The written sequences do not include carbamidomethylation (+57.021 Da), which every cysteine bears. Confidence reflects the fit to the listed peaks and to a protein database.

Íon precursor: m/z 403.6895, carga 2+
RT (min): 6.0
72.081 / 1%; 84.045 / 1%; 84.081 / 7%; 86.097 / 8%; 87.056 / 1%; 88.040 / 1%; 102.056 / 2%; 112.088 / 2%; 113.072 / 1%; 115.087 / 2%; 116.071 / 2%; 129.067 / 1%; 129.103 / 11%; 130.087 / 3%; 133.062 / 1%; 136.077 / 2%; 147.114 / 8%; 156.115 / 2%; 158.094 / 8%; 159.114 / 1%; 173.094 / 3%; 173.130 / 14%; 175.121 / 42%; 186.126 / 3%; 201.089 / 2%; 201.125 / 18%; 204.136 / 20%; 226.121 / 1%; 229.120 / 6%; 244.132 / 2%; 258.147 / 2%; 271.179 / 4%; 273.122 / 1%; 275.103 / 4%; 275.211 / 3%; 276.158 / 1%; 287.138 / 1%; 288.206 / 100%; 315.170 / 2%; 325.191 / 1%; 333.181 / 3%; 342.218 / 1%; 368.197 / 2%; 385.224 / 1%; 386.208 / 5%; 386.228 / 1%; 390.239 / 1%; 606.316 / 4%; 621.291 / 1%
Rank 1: NASTEER [90%]
Mods: none
Elemental formula: C30H51N11O15
Mass error: +9.7 ppm
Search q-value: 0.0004
Source protein: Phosphomannomutase (SEC53, P07283)
Location: 142-148
Explained peaks:
y1	175.121
y5	621.291
b3	273.122
y2-NH3	287.138
a1	87.056
a2	158.094
immonium E-H2O	84.045
immonium E	102.056
immonium R-NH3	112.088

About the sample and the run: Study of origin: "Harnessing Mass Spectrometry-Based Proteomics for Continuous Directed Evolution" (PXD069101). Organism of origin: Saccharomyces cerevisiae. Yeast OrthoRep populations carrying the Arabidopsis methionine synthases AtMS1 or AtMS2 were continuously evolved under rising selenomethionine in methionine-free medium. Label-free untargeted proteomics compared evolved with unevolved (starter) populations of each enzyme to assess target enzyme abundance and host methionine metabolic adaptation. Sample conditions: method: nano C18 LC, Orbitrap Fusion DDA, label-free. Digested with trypsin. Dissociation method: HCD.